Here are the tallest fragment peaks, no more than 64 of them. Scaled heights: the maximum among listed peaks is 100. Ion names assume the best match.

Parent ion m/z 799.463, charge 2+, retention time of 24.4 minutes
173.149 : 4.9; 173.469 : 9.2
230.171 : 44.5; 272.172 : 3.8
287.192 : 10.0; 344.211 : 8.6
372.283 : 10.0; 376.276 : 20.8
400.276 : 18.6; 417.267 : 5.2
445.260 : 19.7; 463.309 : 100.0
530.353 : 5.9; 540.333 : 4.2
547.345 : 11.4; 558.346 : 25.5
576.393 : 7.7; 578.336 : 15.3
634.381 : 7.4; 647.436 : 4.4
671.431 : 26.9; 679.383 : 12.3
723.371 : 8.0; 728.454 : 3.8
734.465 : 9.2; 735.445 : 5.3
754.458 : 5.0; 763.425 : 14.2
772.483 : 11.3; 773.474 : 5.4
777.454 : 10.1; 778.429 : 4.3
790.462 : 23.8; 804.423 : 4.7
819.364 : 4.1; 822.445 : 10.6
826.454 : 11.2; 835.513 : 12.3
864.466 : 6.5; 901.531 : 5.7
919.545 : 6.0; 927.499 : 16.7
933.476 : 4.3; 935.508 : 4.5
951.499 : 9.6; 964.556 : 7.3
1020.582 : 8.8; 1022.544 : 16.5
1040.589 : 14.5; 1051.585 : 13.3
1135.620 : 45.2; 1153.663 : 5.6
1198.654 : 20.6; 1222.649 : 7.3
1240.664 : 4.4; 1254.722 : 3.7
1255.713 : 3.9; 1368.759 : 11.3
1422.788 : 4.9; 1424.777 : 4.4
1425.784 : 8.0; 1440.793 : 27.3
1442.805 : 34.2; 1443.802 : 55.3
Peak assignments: 376.276 [y1 +K(+229.16)], 463.309 [y2 +S], 576.393 [y3 +I], 647.436 [y4 +A], 734.465 [y5 +S], 835.513 [y6 +T], 964.556 [y7 +E], 1051.585 [y8 +S], 1198.654 [y9 +F], 287.192 [b1 +(+229.16)-G], 400.276 [b2 +I], 547.345 [b3 +F], 634.381 [b4 +S], 763.425 [b5 +E], 864.466 [b6 +T], 951.499 [b7 +S], 1022.544 [b8 +A], 1135.620 [b9 +I], 1222.649 [b10 +S], 933.476 [b7-H2O], 372.283 [a2], 790.462 [p-H2O++], 230.171 [intact tag]
Ranking: {"(+229.16)-GIFSETSAISK(+229.16)": "99%"}
Modified residues: a TMT 6/10/11-plex tag on the N-terminus and a TMT 6/10/11-plex tag on K11
Formula: C66[13C]8H122N14[15N]2O22
Intensity explained: 49%
Bond coverage: 10 of 10
Species: Chlamydomonas reinhardtii
Order not shown by the fragments: none

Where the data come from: The sample was taken from Chlamydomonas reinhardtii. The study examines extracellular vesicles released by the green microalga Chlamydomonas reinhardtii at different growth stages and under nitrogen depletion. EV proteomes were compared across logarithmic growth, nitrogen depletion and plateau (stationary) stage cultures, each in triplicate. Conditions of this sample: material: extracellular vesicles from culture medium. Proteolytic enzyme: trypsin. Instrument and fragmentation method: Orbitrap Fusion, HCD.